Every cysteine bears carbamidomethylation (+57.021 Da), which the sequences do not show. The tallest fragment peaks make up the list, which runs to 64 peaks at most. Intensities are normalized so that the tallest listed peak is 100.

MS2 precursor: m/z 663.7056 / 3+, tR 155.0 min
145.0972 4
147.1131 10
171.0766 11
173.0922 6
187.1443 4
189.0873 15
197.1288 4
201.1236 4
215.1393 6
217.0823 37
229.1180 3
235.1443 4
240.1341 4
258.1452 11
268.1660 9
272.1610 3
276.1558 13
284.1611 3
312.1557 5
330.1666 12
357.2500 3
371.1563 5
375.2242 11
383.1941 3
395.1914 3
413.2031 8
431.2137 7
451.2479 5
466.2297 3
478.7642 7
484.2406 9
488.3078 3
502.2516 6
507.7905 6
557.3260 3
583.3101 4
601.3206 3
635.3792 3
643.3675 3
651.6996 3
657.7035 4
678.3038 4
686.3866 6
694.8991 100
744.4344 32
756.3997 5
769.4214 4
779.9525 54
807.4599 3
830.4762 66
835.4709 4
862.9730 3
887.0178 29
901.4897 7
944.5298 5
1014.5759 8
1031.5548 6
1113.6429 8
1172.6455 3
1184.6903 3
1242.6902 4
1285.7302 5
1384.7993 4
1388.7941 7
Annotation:
y1: 147.11
y2: 276.16
y3: 375.22
y4: 488.31
y5: 635.38
y7: 807.46
y13: 1388.79
y13++: 694.90
y14++: 744.43
y15++: 779.95
y16++: 830.48
y17++: 887.02
y18++: 944.53
b2: 217.08
b3: 330.17
b4: 431.21
b5: 502.25
b6: 601.32
y2-H2O: 258.15
y13-NH3++: 686.39
b3-H2O: 312.16
b4-H2O: 413.20
b5-H2O: 484.24
b6-H2O: 583.31
a2: 189.09
p-H2O+++: 657.70
int. TA-CO: 145.10
int. TA: 173.09
int. LT-CO: 187.14
int. VP: 197.13
int. DL-CO: 201.12
int. LT: 215.14
int. DL: 229.12
int. AVP: 268.17
int. TAV: 272.16
Candidates: {"TDLTAVPASRGITAFIVEK": "high"}
Theoretical neutral mass: 1988.0942 Da
Bond coverage: 12 of 18
Organism: Mus musculus

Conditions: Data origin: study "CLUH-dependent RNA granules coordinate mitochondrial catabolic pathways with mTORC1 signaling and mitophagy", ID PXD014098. Derived from Mus musculus. Recorded for this sample: material: primary hepatocytes; genotype: liver-specific Cluh knockout. The sample was digested using trypsin. Spectra from Q Exactive, fragmentation method HCD.